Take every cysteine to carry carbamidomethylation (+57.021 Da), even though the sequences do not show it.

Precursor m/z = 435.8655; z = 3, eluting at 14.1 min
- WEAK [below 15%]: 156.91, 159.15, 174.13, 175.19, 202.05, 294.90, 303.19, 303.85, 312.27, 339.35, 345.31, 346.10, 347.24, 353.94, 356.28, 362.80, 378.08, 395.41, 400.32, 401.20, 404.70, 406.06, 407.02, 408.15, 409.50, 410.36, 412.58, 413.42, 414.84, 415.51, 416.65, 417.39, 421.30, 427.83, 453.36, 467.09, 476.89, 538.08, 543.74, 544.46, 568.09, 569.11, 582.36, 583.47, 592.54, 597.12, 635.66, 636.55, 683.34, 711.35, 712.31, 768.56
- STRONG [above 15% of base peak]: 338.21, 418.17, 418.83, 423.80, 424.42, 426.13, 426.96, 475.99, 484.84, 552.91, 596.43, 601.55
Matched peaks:
mz,ion
475.99,b9-H2O++
338.21,y2
552.91,y9++
418.17,b8-H2O++
596.43,y10++
484.84,b9++
453.36,y3
683.34,y5
582.36,y4
202.05,b2
583.47,y4 13C
174.13,a2
Candidate: NSGHVQTEDYR (prob. 99%)
Modified residues: none
Share of listed intensity explained: 40%
Bond coverage: 6 of 10
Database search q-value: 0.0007

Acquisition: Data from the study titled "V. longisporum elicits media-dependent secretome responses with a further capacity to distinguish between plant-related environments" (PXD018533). The sample analysed here came from Verticillium longisporum. Sample details: strain: Vl43; material: culture supernatant (exoproteome); medium: simulated xylem medium; time: 4 days in test medium after 4 days pre-culture. Digestion was done with trypsin. Setup: LTQ Orbitrap Velos, CID. The fragment scans are low resolution (about ±0.5 m/z).